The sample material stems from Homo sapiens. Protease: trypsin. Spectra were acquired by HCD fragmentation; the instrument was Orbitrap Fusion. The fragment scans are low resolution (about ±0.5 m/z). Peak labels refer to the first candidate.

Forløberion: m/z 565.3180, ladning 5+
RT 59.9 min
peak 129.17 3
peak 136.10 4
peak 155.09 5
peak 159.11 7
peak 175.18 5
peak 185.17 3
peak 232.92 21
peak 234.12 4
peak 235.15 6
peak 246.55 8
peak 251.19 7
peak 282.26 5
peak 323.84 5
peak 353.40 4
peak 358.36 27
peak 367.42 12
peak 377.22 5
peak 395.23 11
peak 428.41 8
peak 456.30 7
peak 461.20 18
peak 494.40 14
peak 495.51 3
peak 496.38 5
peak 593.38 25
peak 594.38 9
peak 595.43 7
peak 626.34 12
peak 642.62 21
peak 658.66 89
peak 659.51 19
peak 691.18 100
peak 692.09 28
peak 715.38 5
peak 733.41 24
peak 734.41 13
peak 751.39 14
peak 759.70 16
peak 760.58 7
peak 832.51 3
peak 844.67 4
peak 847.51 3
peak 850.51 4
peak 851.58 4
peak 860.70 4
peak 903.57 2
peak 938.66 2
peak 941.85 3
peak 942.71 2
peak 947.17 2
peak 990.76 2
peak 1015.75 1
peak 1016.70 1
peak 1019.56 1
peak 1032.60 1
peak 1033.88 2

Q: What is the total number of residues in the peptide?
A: Residue count: 28.

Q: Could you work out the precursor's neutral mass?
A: Taking the proton mass 1.00728 off the m/z and then multiplying by 5 gives 2821.554 Da.

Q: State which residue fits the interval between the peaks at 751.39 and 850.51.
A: Peak-to-peak difference 99.12; matches valine (V), residue mass 99.07.

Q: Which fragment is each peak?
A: 175.18 = y1 | 642.62 = y12²⁺ | 691.18 = y13²⁺ | 759.70 = y14²⁺ | 844.67 = y16²⁺ | 626.34 = y18³⁺ | 658.66 = y19³⁺ | 251.19 = b2 | 395.23 = b4 | 246.55 = b5²⁺ | 282.26 = b6²⁺ | 751.39 = b8 | 850.51 = b9 | 847.51 = b18²⁺ | 377.22 = b4-H2O | 733.41 = b8-H2O | 832.51 = b9-H2O | 734.41 = b8-H2O+i

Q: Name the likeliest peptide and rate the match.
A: HLGSPATSVPGMGLHPPGPPLARPILPR (prob. 98%)

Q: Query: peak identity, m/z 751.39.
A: The identity of the m/z 751.39 peak is b8: the first 8 residues (HLGSPATS), charge 1+.

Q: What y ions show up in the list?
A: y1, y12, y13, y14, y16, y18 and y19.

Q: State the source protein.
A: Endoplasmic reticulum junction formation protein lunapark (LNPK, Q9C0E8), residues 224 to 251.